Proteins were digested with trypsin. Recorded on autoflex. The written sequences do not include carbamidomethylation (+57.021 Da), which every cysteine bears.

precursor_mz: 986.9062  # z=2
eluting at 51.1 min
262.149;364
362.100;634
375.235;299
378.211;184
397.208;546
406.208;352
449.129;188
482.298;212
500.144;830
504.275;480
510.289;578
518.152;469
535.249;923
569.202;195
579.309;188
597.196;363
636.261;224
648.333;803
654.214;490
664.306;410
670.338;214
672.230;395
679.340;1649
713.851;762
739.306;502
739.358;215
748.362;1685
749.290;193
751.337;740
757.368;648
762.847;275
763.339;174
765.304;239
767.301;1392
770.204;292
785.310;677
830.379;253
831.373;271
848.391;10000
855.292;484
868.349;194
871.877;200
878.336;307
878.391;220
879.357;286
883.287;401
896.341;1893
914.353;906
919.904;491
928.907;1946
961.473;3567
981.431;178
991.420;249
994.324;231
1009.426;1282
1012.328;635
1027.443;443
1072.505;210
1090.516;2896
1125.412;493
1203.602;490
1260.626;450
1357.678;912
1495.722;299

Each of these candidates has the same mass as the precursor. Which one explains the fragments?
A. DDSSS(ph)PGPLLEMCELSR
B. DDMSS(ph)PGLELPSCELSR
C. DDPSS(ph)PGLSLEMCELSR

Option B.

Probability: 0.99
Identified fragments: 262.149 y2 +SR, 375.235 y3 +L, 504.275 y4 +E, 664.306 y5 +C, 751.337 y6 +S, 848.391 y7 +P, 961.473 y8 +L, 1090.516 y9 +E, 1203.602 y10 +L, 1260.626 y11 +G, 1357.678 y12 +P, 679.340 y12^2+, 871.877 y15^2+ +MSS(ph), 362.100 b3 +DDM, 449.129 b4 +S, 770.204 b7 +S(ph)PG, 883.287 b8 +L, 1012.328 b9 +E, 1125.412 b10 +L, 830.379 y7-H2O, 1072.505 y9-H2O, 670.338 y12-H2O^2+, 713.851 y13-H3PO4^2+, 757.368 y14-H3PO4^2+, 518.152 b5-H3PO4, 672.230 b7-H3PO4, 785.310 b8-H3PO4, 914.353 b9-H3PO4, 994.324 b9-H2O, 1027.443 b10-H3PO4, 855.292 a8, 397.208 int. PGLE, 510.289 int. PGLEL